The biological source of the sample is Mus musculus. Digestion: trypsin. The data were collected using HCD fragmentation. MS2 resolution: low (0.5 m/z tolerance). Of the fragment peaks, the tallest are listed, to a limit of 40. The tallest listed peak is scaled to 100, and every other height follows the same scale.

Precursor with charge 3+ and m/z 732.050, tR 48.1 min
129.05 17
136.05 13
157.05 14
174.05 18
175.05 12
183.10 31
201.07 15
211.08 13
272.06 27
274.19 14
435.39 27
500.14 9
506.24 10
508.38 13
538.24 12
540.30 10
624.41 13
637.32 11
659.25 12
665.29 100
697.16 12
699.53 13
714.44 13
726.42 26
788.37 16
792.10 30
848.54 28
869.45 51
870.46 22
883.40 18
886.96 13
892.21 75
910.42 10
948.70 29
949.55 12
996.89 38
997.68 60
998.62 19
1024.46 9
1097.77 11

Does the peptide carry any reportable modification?
No reportable modification.

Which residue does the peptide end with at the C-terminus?
Residue: arginine (R).

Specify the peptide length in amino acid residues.
Residues: 20.

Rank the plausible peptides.
1. NSPLSIEEVQVEPPKSGEVR, probability 0.99

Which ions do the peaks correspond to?
157.05 y1-H2O; 174.05 a2; 274.19 y2; 435.39 y8++; 540.30 b10-H2O++ or y10-H2O++; 665.29 y18+++; 726.42 p-H2O+++; 792.10 y14++; 848.54 y15++; 869.45 y8; 892.21 y16++; 948.70 y17++; 996.89 y18++; 1097.77 y10 or b10

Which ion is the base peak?
The peak at m/z 665.29 comes from y18+++, that is, the last 18 residues (PLSIEEVQVEPPKSGEVR), charge 3+.

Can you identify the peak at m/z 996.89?
The ion y18++ gives the peak at m/z 996.89; it corresponds to the last 18 residues (PLSIEEVQVEPPKSGEVR), charge 2+.

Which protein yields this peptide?
Alcohol dehydrogenase 6A (class V) (Adh6a, E9Q5Z6), residues 19 to 38.

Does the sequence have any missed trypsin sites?
Total missed: 1 (after K15).